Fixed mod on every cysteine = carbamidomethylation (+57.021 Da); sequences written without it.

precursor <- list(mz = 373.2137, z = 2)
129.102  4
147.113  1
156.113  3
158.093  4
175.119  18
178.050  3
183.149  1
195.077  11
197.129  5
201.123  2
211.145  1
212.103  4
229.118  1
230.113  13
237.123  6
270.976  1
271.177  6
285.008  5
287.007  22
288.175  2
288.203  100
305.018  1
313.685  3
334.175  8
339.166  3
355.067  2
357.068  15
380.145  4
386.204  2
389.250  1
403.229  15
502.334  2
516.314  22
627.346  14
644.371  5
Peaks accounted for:
mz,ion
288.203,y2
516.314,y4
175.119,y1
403.229,y3
230.113,b3
271.177,y2-NH3
158.093,y1-NH3
212.103,b3-H2O
386.204,y3-NH3
201.123,internal LD-CO
229.118,internal LD
Interpretation: ASALDIR (confidence 95%)
Modified residues: none | Elemental formula: C31H56N10O11 | Matched intensity: 60% | From protein: Mannan-binding lectin serine protease 2 (MASP2, O00187) | Protein positions: 492-498 | Taxon: Homo sapiens | Cleavage: one end was not made by the enzyme

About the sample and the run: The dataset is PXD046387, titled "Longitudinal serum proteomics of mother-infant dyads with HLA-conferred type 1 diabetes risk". The sample was prepared from Homo sapiens. Experimental condition: material: serum; clinical group: HLA-conferred type 1 diabetes risk. Proteins were digested with trypsin. Instrument used: Q Exactive HF. Fragmentation used: HCD.